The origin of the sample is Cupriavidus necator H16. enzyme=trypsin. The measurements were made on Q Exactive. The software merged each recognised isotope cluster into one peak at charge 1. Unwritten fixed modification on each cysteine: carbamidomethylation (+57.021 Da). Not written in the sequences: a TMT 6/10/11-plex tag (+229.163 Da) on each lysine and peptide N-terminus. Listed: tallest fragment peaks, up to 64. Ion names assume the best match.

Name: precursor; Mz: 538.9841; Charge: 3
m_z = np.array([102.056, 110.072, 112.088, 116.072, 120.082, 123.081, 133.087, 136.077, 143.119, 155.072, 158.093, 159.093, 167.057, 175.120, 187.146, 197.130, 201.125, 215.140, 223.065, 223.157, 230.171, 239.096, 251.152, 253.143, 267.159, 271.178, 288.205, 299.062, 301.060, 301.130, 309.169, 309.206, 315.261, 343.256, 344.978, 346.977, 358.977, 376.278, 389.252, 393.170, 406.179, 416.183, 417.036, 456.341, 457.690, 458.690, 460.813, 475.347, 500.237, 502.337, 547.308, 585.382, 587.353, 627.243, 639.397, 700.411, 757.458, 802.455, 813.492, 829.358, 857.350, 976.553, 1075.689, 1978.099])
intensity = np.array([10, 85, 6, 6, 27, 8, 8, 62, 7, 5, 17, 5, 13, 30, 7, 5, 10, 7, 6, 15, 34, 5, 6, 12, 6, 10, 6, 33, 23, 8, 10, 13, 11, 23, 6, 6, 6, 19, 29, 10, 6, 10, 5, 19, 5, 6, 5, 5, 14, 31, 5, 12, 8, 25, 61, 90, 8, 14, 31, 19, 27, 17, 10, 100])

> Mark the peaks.
y1 +R = 175.120, y2 +L = 288.205, y3 +T = 389.252, y4 +I = 502.337, y5 +H = 639.397, y6 +Y = 802.455, b1 +L = 343.256, b2 +L = 456.341, b3 +E = 585.382, b4 +D = 700.411, b5 +L = 813.492, b6 +Y = 976.553, y1-NH3 = 158.093, y2-NH3 = 271.178, a1 = 315.261, int IT-CO = 187.146, int IT-H2O = 197.130, int IT = 215.140, int HI-CO = 223.157, int HI = 251.152, int YH = 301.130, imm(E) = 102.056, imm(H) = 110.072, imm(R-NH3) = 112.088, imm(Y) = 136.077, cleaved tag = 230.171

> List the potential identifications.
LLEDLYHITLR
Confidence: 0.99

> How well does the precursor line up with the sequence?
m/z (calc) = 538.9854; error = -2.4 ppm.

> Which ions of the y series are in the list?
y1, y2, y3, y4, y5 and y6.